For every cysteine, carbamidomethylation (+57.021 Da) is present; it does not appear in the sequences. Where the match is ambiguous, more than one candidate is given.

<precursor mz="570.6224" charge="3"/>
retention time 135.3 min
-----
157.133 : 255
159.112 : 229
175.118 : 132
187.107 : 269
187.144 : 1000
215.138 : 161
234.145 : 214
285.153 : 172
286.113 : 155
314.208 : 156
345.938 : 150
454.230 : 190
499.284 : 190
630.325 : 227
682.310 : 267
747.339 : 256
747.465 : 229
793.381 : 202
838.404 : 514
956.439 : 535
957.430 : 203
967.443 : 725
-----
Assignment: TLVANMIEGVNNGYSK (confident, 99%)
PTMs: none
Formula: C73H120N20O25S
Calculated mass: 1708.8454 Da
Precursor mass error: -0.0 ppm
Explained intensity: 62%
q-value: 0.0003
Marked peaks: 234.145 y2; 454.230 y4; 682.310 y6; 838.404 y8; 967.443 y9; 215.138 b2; 314.208 b3; 499.284 b5; 630.325 b6; 187.144 a2; 285.153 int. VAN; 286.113 int. NNG

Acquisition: Digestion of the proteins employed trypsin. Measurements were performed with Q Exactive as the instrument.